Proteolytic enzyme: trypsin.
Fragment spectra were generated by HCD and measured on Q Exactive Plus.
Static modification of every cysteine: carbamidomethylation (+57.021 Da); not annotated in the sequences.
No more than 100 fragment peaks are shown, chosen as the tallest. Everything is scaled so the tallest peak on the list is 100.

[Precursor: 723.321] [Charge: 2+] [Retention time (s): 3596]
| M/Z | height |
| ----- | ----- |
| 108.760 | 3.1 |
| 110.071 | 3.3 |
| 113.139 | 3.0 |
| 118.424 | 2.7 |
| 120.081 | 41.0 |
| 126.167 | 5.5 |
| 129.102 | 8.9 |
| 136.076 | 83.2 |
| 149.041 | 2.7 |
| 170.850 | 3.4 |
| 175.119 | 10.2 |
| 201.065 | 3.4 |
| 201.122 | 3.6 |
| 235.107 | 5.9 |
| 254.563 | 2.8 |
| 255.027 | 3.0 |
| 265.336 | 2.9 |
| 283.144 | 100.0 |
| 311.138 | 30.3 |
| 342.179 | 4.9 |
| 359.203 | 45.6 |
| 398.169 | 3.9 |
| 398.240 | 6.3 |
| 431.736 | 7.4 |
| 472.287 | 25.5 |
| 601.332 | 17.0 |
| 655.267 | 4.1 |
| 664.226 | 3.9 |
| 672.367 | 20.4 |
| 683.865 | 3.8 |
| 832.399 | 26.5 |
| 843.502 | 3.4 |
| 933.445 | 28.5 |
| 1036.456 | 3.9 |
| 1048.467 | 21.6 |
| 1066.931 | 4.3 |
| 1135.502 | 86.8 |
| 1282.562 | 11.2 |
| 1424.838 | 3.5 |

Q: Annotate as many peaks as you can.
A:
* 120.081 = immonium F
* 136.076 = immonium Y
* 175.119 = y_1
* 235.107 = int. FS
* 283.144 = a_2
* 311.138 = b_2
* 342.179 = y_3-NH3
* 359.203 = y_3
* 398.169 = b_3
* 472.287 = y_4
* 601.332 = y_5
* 672.367 = y_6
* 832.399 = y_7
* 933.445 = y_8
* 1048.467 = y_9
* 1135.502 = y_10
* 1282.562 = y_11

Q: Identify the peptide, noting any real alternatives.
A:
1. YFSDTCAELPSR | 99%

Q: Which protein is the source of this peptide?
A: Peptidase A1 domain-containing protein (AXG93_2022s1110, A0A176VXM8), residues 220 to 231.